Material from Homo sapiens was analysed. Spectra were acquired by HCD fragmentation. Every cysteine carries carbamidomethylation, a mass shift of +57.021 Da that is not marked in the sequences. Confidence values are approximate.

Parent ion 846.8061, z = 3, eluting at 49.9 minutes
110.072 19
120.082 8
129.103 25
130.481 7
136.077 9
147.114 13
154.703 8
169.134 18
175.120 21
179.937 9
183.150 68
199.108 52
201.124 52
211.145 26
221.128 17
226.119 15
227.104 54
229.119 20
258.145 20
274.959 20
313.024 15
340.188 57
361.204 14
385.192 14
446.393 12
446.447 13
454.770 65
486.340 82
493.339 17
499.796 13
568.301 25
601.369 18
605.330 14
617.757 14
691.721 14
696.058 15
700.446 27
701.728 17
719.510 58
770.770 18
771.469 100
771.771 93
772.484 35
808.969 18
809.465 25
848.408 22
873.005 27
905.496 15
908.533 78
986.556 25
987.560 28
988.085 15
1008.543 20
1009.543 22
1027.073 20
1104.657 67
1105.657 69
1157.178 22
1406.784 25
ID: PEPLELDKPISTNPVHAVDVVLR 0.98
Modified residues: none
Elemental formula: C114H188N30O35
Calculated monoisotopic mass: 2537.3853 Da
Intensity explained: 48%
Order not shown by the fragments: P1-E2, P3-D7, P9-I10, S11-N13, P14-V15, V20-L22
Assigned peaks: 110.072 = imm H | 175.120 = y1 | 199.108 = a2 | 227.104 = b2 | 340.188 = internal EPL | 454.770 = y8²⁺ | 486.340 = y4 | 568.301 = internal PLELD | 601.369 = y5 | 700.446 = y6 | 771.469 = y7 | 808.969 = y15²⁺ | 809.465 = y15²⁺ M+1 | 873.005 = y16²⁺ | 908.533 = y8 | 1104.657 = y10 | 1105.657 = y10 M+1 | 1406.784 = y13